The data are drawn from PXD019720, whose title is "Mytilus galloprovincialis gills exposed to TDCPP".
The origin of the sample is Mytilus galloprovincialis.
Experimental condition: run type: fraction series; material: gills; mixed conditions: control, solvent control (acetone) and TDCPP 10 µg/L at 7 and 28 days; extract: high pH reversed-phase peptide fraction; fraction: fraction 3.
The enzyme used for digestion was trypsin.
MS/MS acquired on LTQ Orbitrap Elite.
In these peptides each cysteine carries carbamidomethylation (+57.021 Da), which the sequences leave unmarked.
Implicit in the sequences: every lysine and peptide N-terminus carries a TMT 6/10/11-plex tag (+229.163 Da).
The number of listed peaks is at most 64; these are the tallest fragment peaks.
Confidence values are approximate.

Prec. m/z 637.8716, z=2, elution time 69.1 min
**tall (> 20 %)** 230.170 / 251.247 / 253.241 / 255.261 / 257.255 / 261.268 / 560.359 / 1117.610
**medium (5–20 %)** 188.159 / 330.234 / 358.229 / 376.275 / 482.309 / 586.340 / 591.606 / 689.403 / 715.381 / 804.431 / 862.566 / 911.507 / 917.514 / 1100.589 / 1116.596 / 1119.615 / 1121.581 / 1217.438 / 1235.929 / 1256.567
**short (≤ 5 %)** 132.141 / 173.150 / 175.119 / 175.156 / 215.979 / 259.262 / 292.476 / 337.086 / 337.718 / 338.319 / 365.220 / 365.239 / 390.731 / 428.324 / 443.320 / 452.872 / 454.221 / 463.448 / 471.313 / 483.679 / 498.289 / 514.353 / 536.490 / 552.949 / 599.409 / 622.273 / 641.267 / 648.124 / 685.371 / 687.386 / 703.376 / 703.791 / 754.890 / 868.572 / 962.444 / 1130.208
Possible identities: {"QIDEPSK": 0.95}
Mods: only the fixed ones
Formula: C50[13C]8H97N11[15N]2O18
Precursor mass error: +0.2 ppm
Explained intensity: 23%
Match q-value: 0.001
Source protein: Uncharacterized protein (MGAL_10B059461, A0A8B6FJG2)
Location: 37-43
Species: Mytilus galloprovincialis
Neutral mass: 1273.729 Da
Residues the ladder does not order: P5-S6
Peak annotations: intact tag (230.170) | y(3) (560.359) | b(3) (586.340) | y(4) (689.403) | b(1) (358.229) | y(1) (376.275) | b(4) (715.381) | a(1) (330.234) | y(5) (804.431) | y(6) (917.514) | a(4) (687.386) | b(2) (471.313) | a(2) (443.320)